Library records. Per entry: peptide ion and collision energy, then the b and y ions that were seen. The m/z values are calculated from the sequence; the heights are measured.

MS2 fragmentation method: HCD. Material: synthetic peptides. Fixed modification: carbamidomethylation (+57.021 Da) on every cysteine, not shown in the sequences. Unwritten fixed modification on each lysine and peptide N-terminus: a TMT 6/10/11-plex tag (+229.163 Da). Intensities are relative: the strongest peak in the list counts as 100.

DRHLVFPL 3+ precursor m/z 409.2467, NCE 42
<peaks>
229.155 (51) (y2)
251.153 (21) (b2++)
319.682 (68) (b3++)
345.197 (15) (b1)
376.223 (100) (y3)
425.758 (46) (b5++)
441.271 (2) (y7++)
499.293 (6) (b6++)
501.298 (29) (b2)
638.357 (10) (b3)
751.441 (11) (b4)
850.510 (3) (b5)
</peaks>

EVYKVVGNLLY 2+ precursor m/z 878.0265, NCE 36
<peaks>
182.081 (1) (y1)
295.165 (2) (y2)
359.213 (9) (b1)
458.281 (7) (b2)
539.339 (20) (b5++)
588.873 (20) (b6++)
617.384 (15) (b7++)
621.345 (5) (b3)
674.405 (100) (b8++)
730.948 (48) (b9++)
787.490 (17) (b10++)
978.602 (6) (b4)
1077.671 (5) (b5)
1134.708 (2) (y8)
1176.739 (3) (b6)
1233.761 (2) (b7)
1297.772 (2) (y9)
1347.804 (4) (b8)
1396.840 (2) (y10)
</peaks>

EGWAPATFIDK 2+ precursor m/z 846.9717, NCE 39
<peaks>
359.213 (35) (b1)
376.276 (100) (y1)
416.234 (44) (b2)
491.303 (24) (y2)
602.314 (69) (b3)
604.387 (14) (y3)
673.351 (53) (b4)
751.455 (10) (y4)
770.403 (3) (b5)
841.441 (7) (b6)
852.503 (8) (y5)
923.540 (4) (y6)
942.488 (7) (b7)
1020.593 (36) (y7)
1089.557 (5) (b8)
1091.630 (9) (y8)
1202.641 (2) (b9)
1277.709 (1) (y9)
1317.668 (6) (b10)
1334.731 (4) (y10)
</peaks>

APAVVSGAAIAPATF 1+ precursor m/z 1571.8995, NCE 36
<peaks>
267.134 (5) (y2)
301.207 (75) (b1)
398.260 (11) (b2)
435.224 (5) (y4)
469.297 (55) (b3)
568.366 (95) (b4)
667.434 (55) (b5)
754.466 (21) (b6)
811.488 (45) (b7)
882.525 (79) (b8)
953.562 (100) (b9)
1066.646 (27) (b10)
1137.683 (13) (b11)
</peaks>

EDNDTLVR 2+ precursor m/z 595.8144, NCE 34
<peaks>
175.119 (78) (y1)
274.187 (6) (y2)
359.213 (13) (b1)
387.271 (4) (y3)
474.240 (43) (b2)
488.319 (100) (y4)
588.283 (10) (b3)
603.346 (4) (y5)
703.310 (86) (b4)
717.389 (28) (y6)
804.357 (30) (b5)
832.416 (9) (y7)
917.441 (34) (b6)
1016.510 (20) (b7)
</peaks>